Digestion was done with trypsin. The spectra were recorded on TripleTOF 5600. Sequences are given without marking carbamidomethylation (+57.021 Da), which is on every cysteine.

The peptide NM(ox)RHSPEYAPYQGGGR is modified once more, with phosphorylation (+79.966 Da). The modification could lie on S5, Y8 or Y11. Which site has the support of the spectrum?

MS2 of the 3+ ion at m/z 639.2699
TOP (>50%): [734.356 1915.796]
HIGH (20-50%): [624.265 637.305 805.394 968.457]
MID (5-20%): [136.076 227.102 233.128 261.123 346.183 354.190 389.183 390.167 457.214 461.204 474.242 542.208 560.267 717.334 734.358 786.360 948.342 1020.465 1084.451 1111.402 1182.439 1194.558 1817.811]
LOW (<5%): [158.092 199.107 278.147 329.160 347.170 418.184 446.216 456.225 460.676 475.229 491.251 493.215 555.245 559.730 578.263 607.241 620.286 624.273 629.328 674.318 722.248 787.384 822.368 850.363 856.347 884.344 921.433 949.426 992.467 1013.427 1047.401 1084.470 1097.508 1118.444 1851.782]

Assigned site S5: NM(ox)RHS(ph)PEYAPYQGGGR. Modification at S5 explains b7 at 948.342, y9 at 968.457 and y11 at 1194.558; modification at Y8 does not. The ions y6 at 637.305, y8 at 805.394 and y9 at 968.457 fit S5 and not Y11.

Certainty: 99%
Explained peaks: immonium Y = 136.076, y1-17 = 158.092, PE-28 internal = 199.107, PE internal = 227.102, PY-28 internal = 233.128, PY internal = 261.123, y4-17 = 329.160, y4 = 346.183, b3-64 = 354.190, PYQ internal = 389.183, PEY internal = 390.167, b3 = 418.184, y5-17 = 457.214, PEYA internal = 461.204, y5 = 474.242, b4 = 555.245, b5-98 = 624.265, y6 = 637.305, y7-17 = 717.334, b5 = 722.248, y7 = 734.358, y8 = 805.394, b7-98 = 850.363, b7-64 = 884.344, b7 = 948.342, y9 = 968.457, b8-98 = 1013.427, b8-64 = 1047.401, b9-98 = 1084.470, y10 = 1097.508, b8 = 1111.402, b9-64 = 1118.444, b9 = 1182.439, y11 = 1194.558, precursor = 1915.796